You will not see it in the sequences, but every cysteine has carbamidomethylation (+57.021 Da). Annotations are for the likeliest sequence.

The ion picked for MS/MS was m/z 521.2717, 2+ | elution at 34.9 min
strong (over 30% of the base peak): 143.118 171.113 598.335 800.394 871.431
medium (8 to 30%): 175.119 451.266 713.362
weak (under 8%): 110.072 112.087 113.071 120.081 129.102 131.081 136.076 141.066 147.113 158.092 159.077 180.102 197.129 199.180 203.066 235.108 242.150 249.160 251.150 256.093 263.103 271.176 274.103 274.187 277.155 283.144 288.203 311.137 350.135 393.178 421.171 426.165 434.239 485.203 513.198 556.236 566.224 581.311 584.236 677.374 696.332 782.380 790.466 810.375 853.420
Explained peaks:
- y1, 175.119
- y2, 288.203
- y3, 451.266
- y4, 598.335
- y5, 713.362
- y6, 800.394
- y7, 871.431
- b2, 171.113
- b3, 242.150
- y1-NH3, 158.092
- y2-NH3, 271.176
- y3-NH3, 434.239
- y4-NH3, 581.311
- y5-NH3, 696.332
- y6-H2O, 782.380
- y7-H2O, 853.420
- a2, 143.118
- internal AS-CO, 131.081
- internal AS-H2O, 141.066
- internal AS, 159.077
- internal SD, 203.066
- internal DF-CO, 235.108
- internal YL-CO, 249.160
- internal ASD-H2O, 256.093
- internal DF, 263.103
- internal ASD, 274.103
- internal YL, 277.155
- internal FY-CO, 283.144
- internal FY, 311.137
- internal SDF, 350.135
- internal ASDF, 421.171
- internal DFY, 426.165
- internal SDFY, 513.198
- R-NH3 immonium, 112.087
- F immonium, 120.081
- Y immonium, 136.076
Top candidate: AVASDFYLR, high, 99%
PTMs: none
Precursor neutral mass: 1040.529 Da
Order not fixed by the main ion series: A1-V2

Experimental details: Sample conditions: run type: standard. The data were collected using HCD fragmentation. Material: synthetic peptides.